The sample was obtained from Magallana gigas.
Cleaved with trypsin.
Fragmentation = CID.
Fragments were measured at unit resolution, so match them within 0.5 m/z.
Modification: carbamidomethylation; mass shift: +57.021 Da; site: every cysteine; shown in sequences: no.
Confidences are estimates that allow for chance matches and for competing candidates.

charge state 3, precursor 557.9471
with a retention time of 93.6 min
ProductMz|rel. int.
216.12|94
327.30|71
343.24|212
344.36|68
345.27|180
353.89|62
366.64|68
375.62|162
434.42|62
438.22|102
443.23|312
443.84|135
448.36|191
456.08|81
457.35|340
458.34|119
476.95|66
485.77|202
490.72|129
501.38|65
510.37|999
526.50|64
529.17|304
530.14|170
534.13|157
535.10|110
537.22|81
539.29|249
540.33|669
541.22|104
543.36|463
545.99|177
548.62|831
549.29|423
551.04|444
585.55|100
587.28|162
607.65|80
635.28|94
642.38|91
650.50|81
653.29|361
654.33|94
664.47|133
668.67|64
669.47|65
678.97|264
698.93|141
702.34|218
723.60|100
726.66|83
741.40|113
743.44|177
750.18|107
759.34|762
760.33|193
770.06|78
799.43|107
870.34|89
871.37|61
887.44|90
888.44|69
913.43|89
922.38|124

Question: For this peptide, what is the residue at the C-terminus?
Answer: K, that is, lysine.

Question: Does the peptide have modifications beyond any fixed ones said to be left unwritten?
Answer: No reportable modification.

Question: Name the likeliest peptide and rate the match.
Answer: FKFETPYGDELPTK
Posterior probability: 0.99

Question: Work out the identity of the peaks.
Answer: y3 = 345.27, y5 = 587.28, y6 = 702.34, y7 = 759.34, y8 = 922.38, y9++ = 510.37, y12++ = 698.93, b5 = 653.29, b6++ = 375.62, b7 = 913.43, b7++ = 457.35, b8++ = 485.77, b9++ = 543.36, b10++ = 607.65, b11++ = 664.47, y9-H2O++ = 501.38, b5-H2O = 635.28, b7-H2O++ = 448.36, b5 isotope = 654.33, y7 isotope = 760.33

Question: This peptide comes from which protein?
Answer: Aconitate hydratase, mitochondrial (CGI_10020381, K1QMY1), residues 523 to 536 (not unique: other genes encoding it, 4).

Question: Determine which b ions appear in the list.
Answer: b5, b6, b7, b8, b9, b10 and b11.

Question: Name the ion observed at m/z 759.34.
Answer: That peak, m/z 759.34, is y7: the last 7 residues (GDELPTK), charge 1+.